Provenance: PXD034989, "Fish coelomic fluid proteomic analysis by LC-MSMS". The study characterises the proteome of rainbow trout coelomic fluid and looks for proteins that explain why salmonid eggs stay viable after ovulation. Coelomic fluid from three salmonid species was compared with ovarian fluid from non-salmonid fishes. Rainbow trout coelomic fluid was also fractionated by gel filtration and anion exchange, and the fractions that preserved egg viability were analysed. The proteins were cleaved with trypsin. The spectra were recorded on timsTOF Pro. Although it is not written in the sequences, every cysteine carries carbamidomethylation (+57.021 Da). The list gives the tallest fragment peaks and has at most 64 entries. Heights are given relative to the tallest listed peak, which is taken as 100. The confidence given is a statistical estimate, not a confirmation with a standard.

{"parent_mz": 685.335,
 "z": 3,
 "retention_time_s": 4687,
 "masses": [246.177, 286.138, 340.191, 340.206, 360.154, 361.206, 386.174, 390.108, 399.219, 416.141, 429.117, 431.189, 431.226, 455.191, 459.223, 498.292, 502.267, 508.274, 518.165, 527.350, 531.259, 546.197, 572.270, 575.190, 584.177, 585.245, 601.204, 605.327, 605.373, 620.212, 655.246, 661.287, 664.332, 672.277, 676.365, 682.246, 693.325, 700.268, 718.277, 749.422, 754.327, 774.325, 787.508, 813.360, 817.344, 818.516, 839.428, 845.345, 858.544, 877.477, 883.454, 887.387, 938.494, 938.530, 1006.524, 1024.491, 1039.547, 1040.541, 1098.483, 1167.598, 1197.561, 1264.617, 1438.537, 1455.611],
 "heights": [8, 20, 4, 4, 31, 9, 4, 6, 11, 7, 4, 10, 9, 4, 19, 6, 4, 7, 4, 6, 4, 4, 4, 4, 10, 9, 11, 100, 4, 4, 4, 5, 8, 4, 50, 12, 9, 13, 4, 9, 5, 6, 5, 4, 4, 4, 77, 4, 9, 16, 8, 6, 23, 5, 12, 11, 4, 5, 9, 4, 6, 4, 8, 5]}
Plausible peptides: {"GIDIVCNDGATVYAPFDVK": "70%", "GLDIVCNDGATVYAPFDVK": "25%"}
The sequence fits with Ile and with Leu.
Precursor neutral mass: 2052.983 Da
Assigned peaks under the best match: 246.18 y2, 286.14 b3, 360.15 int PFD, 361.21 y3, 390.11 int CND, 399.22 b4, 431.19 int APFD, 431.23 int VYAP, 459.22 int PFDV, 498.29 b5, 508.27 y4, 605.33 y5, 676.37 y6, 839.43 y7, 887.39 b8, 938.49 y8, 1039.55 y9, 1098.48 b11-18, 1167.60 y11, 1197.56 b12-18, 1264.62 y12-18